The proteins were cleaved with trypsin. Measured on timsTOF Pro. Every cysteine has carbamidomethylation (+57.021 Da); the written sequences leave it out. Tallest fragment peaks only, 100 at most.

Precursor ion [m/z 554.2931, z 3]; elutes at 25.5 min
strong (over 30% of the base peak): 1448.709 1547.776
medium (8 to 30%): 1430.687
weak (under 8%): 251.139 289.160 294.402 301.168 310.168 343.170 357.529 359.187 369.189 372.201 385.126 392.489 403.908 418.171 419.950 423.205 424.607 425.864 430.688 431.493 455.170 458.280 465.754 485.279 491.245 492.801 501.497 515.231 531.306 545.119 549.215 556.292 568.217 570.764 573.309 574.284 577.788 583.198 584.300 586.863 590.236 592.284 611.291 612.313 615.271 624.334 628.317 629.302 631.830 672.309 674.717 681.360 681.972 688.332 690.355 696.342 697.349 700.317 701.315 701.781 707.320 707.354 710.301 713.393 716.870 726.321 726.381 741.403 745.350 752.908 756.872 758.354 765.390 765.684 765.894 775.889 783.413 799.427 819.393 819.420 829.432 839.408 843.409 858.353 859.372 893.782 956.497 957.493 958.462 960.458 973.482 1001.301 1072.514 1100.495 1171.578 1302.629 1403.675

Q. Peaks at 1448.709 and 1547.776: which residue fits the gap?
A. The match is valine (V): gap 99.067, residue mass 99.068.

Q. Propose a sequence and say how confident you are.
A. IVGERWTNLTNTEK 99%

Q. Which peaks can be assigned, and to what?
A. y4 491.245 | y7 819.420 | y10^2+ 631.830 | y11^2+ 696.342 | y12 1448.709 | y13 1547.776 | b6 741.403 | b8 956.497 | y3-H2O 359.187 | y5-H2O 574.284 | y12-H2O 1430.687 | y13-H2O^2+ 765.390 | GER internal 343.170 | y13-H2O^2+ isotope 765.894

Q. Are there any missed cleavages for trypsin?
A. No cut occurred after R5, so the count is 1.

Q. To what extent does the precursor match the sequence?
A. Calculated m/z 554.2933 implies an error of -0.3 ppm.

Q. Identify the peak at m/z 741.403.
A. At m/z 741.403: b6, corresponding to the first 6 residues (IVGERW), charge 1+.